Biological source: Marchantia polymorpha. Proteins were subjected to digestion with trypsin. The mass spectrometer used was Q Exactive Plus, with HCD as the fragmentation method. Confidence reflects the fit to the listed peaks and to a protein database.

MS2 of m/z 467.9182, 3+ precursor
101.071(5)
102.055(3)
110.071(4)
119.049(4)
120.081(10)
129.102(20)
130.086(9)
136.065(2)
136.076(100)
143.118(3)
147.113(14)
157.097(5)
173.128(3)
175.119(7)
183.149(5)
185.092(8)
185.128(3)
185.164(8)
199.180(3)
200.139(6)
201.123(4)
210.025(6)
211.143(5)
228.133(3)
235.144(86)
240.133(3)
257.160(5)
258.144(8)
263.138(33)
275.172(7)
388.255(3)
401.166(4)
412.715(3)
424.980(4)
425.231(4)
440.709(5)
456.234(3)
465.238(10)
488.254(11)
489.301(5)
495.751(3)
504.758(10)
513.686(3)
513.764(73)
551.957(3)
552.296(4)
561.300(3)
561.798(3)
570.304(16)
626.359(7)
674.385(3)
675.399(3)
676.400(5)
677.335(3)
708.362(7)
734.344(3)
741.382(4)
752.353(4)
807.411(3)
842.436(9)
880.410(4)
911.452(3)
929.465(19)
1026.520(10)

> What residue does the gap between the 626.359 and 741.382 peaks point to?
Delta = 115.023; match: aspartate (D) (residue mass 115.027).

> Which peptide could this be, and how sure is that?
YVLPSTDHTIQK
Confidence: almost certain

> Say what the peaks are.
immonium Q at 101.071 | immonium H at 110.071 | y1-H2O+ at 129.102 | y1-NH3+ at 130.086 | immonium Y at 136.076 | y1+ at 147.113 | internal PS-CO at 157.097 | internal LP-CO at 183.149 | internal PS at 185.092 | internal LP at 211.143 | a2+ at 235.144 | y2-H2O+ at 257.160 | y2-NH3+ at 258.144 | b2+ at 263.138 | y2+ at 275.172 | y3+ at 388.255 | internal PSTD at 401.166 | y7-H2O++ at 412.715 | y8-H2O++ at 456.234 | y8++ at 465.238 | y4+ at 489.301 | y9-H2O++ at 504.758 | y9++ at 513.764 | y10-H2O++ at 561.300 | y10-NH3++ at 561.798 | y10++ at 570.304 | y5+ at 626.359 | y6+ at 741.382 | y7+ at 842.436 | y8-H2O+ at 911.452 | y8+ at 929.465 | y9+ at 1026.520

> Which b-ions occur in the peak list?
b2.

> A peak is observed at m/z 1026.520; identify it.
Peak m/z 1026.520 -> y9+: the last 9 residues (PSTDHTIQK), charge 1+.